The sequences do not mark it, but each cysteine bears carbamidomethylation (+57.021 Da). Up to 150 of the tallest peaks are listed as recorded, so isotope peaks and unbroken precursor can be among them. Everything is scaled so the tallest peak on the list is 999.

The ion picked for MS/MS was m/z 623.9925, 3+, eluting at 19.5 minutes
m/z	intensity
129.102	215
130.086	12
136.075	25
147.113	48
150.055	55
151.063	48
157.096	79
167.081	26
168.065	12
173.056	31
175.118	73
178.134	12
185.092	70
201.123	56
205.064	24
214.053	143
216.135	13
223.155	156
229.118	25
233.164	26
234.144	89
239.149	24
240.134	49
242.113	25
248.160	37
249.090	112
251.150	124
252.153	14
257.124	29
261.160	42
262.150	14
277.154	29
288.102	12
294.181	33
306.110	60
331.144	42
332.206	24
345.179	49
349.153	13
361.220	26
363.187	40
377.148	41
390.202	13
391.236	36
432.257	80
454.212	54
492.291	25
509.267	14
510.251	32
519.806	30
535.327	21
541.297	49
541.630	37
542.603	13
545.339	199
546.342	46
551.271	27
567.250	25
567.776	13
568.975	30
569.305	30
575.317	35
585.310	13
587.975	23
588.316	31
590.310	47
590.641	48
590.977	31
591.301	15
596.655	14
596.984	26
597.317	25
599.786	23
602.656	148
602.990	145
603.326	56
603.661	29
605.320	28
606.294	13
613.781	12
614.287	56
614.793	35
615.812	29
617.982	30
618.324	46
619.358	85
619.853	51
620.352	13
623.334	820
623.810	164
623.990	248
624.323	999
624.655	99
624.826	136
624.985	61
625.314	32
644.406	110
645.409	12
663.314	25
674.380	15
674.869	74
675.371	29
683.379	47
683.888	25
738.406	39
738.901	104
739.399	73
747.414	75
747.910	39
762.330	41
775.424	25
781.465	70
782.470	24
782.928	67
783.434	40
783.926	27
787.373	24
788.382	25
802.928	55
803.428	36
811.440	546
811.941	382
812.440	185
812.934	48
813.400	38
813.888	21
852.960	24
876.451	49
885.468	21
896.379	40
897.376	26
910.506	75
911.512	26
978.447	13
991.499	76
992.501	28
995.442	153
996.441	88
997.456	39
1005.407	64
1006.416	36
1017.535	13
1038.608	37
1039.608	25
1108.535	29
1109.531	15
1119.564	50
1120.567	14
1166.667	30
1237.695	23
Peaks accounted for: 175.118 = y1 +R; 262.150 = y2 +S; 361.220 = y3 +V; 432.257 = y4 +A; 545.339 = y5 +L; 644.406 = y6 +V; 781.465 = y7 +H; 391.236 = y7^2+; 910.506 = y8 +E; 1038.608 = y9 +K; 519.806 = y9^2+; 1166.667 = y10 +Q; 1237.695 = y11 +A; 619.358 = y11^2+; 683.379 = y12^2+ +Q; 747.414 = y13^2+ +Q; 782.928 = y14^2+ +A; 811.440 = y15^2+ +G; 541.297 = y15^3+; 590.310 = y16^3+ +M(ox); 249.090 = b2 +TM(ox); 306.110 = b3 +G; 377.148 = b4 +A; 613.781 = b11^2+; 663.314 = b12^2+ +V; 575.317 = y10-NH3^2+; 674.380 = y12-H2O^2+; 674.869 = y12-NH3^2+; 738.406 = y13-H2O^2+; 738.901 = y13-NH3^2+; 802.928 = y15-NH3^2+; 876.451 = y16-NH3^2+; 185.092 = b2-CH4SO; 242.113 = b3-CH4SO; 288.102 = b3-H2O; 349.153 = a4; 602.656 = parent-CH4SO^3+; 617.982 = parent-H2O^3+; 623.990 = parent^3+; 205.064 = M(ox)G internal; 257.124 = QQ internal; 541.630 = y15^3+ M+1; 546.342 = y5 M+1; 590.641 = y16^3+ M+1; 590.977 = y16^3+ M+2; 602.990 = parent-CH4SO^3+ M+1; 603.326 = parent-CH4SO^3+ M+2; 603.661 = parent-CH4SO^3+ M+3; 645.409 = y6 M+1; 675.371 = y12-NH3^2+ M+1; 739.399 = y13-NH3^2+ M+1; 747.910 = y13^2+ M+1; 782.470 = y7 M+1; 783.434 = y14^2+ M+1; 803.428 = y15-NH3^2+ M+1; 811.941 = y15^2+ M+1; 812.440 = y15^2+ M+2; 911.512 = y8 M+1; 1039.608 = y9 M+1
Candidate peptides: {"TM(ox)GAQQAQKEHVLAVSR": "very strong"}
Calculated mass: 1868.9527 Da; Precursor error: +1.6 ppm; Matched intensity: 43%; Backbone bonds with an ion: 16 of 16; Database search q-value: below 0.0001; Source protein: Vacuolar proton pump subunit B (A0A7M7QG82); Protein positions: 5-21; Species: Nasonia vitripennis; Measured neutral mass: 1868.956 Da

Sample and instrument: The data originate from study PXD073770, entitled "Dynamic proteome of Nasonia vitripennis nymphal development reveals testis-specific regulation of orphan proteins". The biological source of the sample is Nasonia vitripennis. The proteins were cleaved with trypsin. The measurements were made on Q Exactive HF.